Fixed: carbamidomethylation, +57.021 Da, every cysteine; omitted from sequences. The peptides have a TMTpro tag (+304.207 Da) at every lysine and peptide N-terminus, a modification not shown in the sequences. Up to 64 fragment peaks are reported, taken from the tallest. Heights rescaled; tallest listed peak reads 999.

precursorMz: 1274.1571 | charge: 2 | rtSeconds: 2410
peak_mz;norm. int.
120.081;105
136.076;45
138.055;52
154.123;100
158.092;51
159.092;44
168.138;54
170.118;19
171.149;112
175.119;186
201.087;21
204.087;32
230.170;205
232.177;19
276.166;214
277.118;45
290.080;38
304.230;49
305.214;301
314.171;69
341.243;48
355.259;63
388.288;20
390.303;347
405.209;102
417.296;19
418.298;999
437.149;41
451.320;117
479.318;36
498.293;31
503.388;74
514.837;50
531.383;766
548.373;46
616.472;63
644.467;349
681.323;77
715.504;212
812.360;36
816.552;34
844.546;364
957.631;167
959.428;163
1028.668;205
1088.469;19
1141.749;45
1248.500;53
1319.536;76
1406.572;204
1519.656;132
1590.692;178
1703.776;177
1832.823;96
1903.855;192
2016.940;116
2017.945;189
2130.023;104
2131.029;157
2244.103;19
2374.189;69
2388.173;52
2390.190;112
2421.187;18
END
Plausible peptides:
1. LLIAELAISACEFMFEETR [firm, 99%]
PTMs: only the fixed ones | Chemical formula: C108[13C]7H184N24[15N]2O34S2 | Matched intensity: 83% | Backbone bonds with an ion: 17 of 18 | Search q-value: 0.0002 | From protein: Long-chain specific acyl-CoA dehydrogenase, mitochondrial (Acadl, P51174) | Protein's organism: Mus musculus | Order not fixed by the main ion series: F15-E16
Fragment ions: 175.119: y1, 276.166: y2, 405.209: y3, 681.323: y5, 812.360: y6, 959.428: y7, 1088.469: y8, 1248.500: y9, 1319.536: y10, 1406.572: y11, 1519.656: y12, 1590.692: y13, 1703.776: y14, 1832.823: y15, 1903.855: y16, 2016.940: y17, 2130.023: y18, 418.298: b1, 531.383: b2, 644.467: b3, 715.504: b4, 844.546: b5, 957.631: b6, 1028.668: b7, 1141.749: b8, 158.092: y1-NH3, 390.303: a1, 503.388: a2, 616.472: a3, 816.552: a5, 201.087: internal AE, 277.118: internal EF, 290.080: internal CE, 314.171: internal IAE, 437.149: internal CEF, 120.081: immonium F, 305.214: whole tag, 2017.945: y17+i, 2131.029: y18+i

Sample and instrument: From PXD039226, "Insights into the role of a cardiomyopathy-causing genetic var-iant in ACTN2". Species sampled: Mus musculus. The proteins had been digested by trypsin. The instrument used was Q Exactive HF.